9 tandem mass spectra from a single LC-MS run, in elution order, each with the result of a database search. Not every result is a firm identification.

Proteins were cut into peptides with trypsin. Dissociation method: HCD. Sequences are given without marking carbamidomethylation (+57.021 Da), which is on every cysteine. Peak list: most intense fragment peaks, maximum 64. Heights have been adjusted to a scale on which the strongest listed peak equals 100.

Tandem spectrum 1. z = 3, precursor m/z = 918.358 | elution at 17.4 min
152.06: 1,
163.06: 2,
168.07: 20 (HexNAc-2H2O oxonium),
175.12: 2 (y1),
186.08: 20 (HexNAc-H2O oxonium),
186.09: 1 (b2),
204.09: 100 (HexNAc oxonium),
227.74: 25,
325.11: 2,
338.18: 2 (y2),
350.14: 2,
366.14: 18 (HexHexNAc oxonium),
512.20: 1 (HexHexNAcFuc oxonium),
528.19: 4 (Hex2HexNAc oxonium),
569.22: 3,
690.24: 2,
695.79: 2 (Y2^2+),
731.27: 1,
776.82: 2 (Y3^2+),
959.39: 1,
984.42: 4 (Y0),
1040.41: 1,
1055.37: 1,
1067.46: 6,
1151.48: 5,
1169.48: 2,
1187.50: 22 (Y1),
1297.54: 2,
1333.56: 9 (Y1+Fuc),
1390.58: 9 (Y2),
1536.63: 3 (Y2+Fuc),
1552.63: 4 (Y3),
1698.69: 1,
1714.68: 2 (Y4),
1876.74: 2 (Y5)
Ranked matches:
* N[Glycan:HexNAc4Hex5Fuc1]ASNMEYR: 90%
Matched intensity: 80%
Backbone bonds with an ion: 3 of 7
Measured neutral mass: 2752.052 Da

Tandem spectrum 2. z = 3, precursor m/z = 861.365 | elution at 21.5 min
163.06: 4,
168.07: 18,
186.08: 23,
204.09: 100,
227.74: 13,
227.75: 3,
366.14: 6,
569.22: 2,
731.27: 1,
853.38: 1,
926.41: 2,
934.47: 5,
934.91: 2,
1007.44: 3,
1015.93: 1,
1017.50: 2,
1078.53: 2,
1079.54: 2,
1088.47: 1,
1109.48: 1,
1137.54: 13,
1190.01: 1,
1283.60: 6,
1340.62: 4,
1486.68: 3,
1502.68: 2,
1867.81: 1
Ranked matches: unknown
Measured neutral mass: 2581.073 Da

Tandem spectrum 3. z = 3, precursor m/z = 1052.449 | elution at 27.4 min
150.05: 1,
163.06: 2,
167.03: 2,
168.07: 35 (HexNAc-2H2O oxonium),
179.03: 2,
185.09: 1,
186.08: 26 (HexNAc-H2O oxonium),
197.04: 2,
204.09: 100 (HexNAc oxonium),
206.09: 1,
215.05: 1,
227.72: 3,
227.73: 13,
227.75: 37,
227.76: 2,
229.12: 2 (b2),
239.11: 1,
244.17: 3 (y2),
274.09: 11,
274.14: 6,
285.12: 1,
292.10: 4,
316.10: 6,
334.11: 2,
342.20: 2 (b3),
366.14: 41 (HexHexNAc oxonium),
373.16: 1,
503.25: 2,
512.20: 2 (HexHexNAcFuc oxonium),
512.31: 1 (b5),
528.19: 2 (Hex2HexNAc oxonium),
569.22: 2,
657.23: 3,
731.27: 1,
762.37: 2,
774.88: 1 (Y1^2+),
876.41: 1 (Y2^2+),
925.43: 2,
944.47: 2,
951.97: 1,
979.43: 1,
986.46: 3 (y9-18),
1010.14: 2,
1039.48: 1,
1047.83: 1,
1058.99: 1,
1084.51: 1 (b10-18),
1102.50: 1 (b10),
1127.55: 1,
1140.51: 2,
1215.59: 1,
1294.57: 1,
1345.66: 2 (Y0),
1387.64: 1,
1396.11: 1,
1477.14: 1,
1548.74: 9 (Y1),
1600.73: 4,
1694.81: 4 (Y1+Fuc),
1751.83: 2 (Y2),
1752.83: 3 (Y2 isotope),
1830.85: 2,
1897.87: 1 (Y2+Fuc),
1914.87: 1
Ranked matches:
* VELVAMNETDPK plus an N-glycan near 1810 Da; its composition is open: 90%
Measured neutral mass: 3154.325 Da

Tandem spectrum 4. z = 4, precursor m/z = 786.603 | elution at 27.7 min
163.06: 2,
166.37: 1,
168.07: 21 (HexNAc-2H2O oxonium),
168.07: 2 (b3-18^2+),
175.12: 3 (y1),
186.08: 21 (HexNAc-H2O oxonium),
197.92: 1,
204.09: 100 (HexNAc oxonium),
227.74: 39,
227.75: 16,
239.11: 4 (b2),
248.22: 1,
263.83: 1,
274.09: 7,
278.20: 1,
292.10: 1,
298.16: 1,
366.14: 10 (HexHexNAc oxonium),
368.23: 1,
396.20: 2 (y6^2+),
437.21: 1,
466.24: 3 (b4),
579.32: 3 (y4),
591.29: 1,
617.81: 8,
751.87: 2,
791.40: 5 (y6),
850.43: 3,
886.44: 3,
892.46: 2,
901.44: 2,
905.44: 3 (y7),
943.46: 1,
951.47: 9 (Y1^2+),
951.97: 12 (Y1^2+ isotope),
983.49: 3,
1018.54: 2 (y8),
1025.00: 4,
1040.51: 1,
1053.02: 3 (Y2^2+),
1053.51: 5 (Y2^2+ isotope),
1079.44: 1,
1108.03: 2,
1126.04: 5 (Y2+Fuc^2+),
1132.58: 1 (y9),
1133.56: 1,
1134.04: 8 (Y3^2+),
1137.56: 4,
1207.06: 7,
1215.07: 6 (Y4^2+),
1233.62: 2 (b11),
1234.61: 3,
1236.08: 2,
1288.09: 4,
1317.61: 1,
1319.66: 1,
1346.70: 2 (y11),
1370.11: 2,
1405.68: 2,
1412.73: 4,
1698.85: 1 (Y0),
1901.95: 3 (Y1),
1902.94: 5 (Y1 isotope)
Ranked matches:
* THNLTNLNPDLQYR plus an N-glycan near 1445 Da; its composition is open: 90%
Measured neutral mass: 3142.383 Da

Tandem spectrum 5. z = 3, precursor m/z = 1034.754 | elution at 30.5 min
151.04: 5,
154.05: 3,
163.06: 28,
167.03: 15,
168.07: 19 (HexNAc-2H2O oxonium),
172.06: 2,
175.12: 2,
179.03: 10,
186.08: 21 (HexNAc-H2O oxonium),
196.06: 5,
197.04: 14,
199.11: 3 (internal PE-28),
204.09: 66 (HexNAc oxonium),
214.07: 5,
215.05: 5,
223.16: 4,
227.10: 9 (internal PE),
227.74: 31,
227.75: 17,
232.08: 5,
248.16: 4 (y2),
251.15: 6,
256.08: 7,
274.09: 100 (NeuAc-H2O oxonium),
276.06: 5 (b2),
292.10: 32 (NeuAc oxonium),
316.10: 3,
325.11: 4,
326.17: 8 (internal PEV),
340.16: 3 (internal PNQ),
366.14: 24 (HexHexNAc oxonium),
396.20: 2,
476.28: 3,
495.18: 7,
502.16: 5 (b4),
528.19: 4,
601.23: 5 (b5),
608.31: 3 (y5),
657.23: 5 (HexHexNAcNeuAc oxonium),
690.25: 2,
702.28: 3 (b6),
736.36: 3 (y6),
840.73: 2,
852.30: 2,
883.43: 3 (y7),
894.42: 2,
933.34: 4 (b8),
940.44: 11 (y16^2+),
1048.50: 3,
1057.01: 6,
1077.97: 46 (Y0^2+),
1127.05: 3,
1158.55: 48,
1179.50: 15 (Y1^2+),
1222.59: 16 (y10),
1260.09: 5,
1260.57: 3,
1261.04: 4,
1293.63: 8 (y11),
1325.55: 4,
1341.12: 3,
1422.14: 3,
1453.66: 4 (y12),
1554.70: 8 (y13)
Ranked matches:
* DCPEVTCAPNQFQCSITK with O-linked sugar of composition HexNAc1Hex1NeuAc2 (+947.323 Da); the site is not settled: 90%
Measured neutral mass: 3101.240 Da

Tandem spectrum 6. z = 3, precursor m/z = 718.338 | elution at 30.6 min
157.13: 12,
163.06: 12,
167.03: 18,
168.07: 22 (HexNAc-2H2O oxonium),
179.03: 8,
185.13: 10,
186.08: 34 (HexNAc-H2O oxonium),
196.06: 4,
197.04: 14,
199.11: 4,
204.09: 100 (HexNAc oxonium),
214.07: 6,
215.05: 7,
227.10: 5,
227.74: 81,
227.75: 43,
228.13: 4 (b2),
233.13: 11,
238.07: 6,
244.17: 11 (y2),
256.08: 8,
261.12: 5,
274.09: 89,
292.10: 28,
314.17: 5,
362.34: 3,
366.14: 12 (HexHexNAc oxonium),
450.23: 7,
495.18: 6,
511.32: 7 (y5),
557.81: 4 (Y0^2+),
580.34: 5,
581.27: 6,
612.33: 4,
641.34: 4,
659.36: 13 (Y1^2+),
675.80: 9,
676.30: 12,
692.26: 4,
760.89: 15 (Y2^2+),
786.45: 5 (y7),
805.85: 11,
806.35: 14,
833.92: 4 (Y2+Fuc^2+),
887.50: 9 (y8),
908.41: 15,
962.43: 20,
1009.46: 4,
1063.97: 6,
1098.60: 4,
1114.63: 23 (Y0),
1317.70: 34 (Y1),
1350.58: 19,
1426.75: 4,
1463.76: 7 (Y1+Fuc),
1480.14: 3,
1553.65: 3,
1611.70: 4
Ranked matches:
* NLTFQGPLPK with an N-glycan of about 1038 Da, composition not settled: 90%
Measured neutral mass: 2151.992 Da

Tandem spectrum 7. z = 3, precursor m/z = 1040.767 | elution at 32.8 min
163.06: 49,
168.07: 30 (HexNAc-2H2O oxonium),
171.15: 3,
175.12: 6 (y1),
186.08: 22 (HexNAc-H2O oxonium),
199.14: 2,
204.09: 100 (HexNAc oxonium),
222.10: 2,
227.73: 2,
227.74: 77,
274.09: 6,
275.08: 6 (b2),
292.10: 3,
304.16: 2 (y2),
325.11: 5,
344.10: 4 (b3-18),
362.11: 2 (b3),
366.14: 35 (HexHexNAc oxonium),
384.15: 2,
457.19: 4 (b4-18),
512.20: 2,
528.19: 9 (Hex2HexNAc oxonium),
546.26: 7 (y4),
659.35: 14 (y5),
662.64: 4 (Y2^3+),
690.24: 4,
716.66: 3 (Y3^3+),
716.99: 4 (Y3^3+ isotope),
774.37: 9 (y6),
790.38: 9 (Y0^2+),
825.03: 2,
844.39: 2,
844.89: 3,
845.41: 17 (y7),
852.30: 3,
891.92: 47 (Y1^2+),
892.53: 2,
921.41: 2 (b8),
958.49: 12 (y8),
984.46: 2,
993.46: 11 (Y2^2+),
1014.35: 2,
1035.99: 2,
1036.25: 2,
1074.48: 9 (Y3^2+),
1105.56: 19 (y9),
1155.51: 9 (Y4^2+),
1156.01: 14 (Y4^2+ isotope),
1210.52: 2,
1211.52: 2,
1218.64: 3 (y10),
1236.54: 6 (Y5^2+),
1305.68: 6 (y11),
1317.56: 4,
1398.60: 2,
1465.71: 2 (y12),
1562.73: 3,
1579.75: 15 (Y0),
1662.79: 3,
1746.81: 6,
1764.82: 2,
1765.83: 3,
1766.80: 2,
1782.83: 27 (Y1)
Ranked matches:
* NCSIFLADINQER, glycosylated (about 1541 Da of glycan, composition uncertain): 90%
Measured neutral mass: 3119.279 Da

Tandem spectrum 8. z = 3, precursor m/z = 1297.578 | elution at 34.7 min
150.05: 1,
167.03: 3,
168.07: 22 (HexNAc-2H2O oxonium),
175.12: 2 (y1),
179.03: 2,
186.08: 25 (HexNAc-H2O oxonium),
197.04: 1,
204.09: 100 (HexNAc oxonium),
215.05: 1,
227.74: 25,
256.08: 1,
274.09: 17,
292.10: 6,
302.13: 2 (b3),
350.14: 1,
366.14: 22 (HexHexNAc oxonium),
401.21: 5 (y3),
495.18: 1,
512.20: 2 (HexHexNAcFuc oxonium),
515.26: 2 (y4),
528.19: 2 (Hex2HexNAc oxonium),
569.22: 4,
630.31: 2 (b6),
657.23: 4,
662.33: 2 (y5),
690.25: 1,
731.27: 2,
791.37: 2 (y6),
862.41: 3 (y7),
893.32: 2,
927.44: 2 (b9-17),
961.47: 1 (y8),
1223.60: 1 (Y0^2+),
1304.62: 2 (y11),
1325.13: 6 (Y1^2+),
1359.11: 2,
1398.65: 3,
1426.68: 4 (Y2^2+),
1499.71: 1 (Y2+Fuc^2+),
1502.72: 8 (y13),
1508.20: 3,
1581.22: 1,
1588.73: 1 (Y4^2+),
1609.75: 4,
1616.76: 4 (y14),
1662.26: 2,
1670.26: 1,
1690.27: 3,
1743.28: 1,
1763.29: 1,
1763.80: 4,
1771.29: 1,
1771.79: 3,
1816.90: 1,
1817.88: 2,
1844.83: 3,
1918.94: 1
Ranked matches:
* SDVLNTSLNPTSQQVAEFNPER plus an N-glycan near 1445 Da; its composition is open: 90%
Measured neutral mass: 3889.712 Da

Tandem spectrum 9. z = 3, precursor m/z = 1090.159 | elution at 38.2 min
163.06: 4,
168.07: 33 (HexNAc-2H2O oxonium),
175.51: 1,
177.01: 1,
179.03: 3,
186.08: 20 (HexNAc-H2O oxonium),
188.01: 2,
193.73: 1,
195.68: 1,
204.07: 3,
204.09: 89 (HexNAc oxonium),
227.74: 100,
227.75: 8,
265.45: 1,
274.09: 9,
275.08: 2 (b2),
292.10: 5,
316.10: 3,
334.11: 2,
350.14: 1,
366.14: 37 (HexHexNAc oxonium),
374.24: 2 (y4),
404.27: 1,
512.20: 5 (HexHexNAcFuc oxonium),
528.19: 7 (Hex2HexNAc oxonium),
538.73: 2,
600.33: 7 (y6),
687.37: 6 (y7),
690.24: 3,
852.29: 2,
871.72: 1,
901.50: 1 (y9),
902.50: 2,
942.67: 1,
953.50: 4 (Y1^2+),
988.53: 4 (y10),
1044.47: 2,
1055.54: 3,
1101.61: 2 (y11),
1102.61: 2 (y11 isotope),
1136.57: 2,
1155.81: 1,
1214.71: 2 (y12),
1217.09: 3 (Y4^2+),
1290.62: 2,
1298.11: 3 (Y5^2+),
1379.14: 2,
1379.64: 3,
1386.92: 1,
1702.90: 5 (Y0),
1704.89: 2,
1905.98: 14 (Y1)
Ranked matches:
* NCTLLLSTLSPELGGK plus an N-glycan near 1566 Da; its composition is open: 90%
Measured neutral mass: 3267.455 Da